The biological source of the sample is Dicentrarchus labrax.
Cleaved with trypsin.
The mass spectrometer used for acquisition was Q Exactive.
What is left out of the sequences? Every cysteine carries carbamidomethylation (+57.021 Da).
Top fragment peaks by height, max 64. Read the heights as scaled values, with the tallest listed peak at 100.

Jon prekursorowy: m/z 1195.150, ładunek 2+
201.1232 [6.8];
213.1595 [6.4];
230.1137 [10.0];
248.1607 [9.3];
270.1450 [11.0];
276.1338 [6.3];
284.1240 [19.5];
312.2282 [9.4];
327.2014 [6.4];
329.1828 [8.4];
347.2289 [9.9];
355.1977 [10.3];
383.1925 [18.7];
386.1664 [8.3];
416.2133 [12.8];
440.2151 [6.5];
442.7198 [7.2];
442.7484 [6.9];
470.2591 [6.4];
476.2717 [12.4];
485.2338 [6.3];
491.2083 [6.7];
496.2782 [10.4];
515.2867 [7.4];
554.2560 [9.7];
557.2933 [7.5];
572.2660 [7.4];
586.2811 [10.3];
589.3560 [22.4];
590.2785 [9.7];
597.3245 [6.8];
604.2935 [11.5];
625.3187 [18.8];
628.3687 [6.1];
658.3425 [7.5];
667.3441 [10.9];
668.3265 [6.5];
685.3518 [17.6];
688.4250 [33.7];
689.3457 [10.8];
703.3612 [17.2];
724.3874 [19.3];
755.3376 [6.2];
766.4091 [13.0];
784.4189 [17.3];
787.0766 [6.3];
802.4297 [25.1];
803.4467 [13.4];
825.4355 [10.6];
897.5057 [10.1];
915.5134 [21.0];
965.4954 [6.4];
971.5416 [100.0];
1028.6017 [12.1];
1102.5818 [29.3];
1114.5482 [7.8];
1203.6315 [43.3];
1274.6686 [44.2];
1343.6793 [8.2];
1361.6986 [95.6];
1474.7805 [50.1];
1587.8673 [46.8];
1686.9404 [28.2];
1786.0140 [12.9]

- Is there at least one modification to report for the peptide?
  No.

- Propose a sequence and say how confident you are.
  LSSSTQVVLLSATMPADVLEVTK, very strong

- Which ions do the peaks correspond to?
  {"201.12": "b2", "213.16": "int VL", "230.11": "int TQ", "248.16": "y2", "270.15": "b3-H2O", "284.12": "int PAD", "312.23": "int VVL", "327.20": "int QVV", "329.18": "int TQV", "347.23": "y3", "383.19": "int PADV", "416.21": "int STQV", "476.27": "y4", "496.28": "int PADVL", "586.28": "b6-H2O", "589.36": "y5", "604.29": "b6", "625.32": "int PADVLE", "685.35": "b7-H2O", "688.43": "y6", "703.36": "b7", "784.42": "b8-H2O", "802.43": "b8", "803.45": "y7", "897.51": "b9-H2O", "915.51": "b9", "971.54": "y9", "1028.60": "b10", "1102.58": "y10", "1203.63": "y11", "1274.67": "y12", "1343.68": "y13-H2O", "1361.70": "y13", "1474.78": "y14", "1587.87": "y15", "1686.94": "y16", "1786.01": "y17"}

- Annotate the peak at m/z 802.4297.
  The signal at m/z 802.4297 corresponds to b8, namely the first 8 residues (LSSSTQVV), charge 1+.

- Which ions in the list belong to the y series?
  y2, y3, y4, y5, y6, y7, y9, y10, y11, y12, y13, y14, y15, y16 and y17.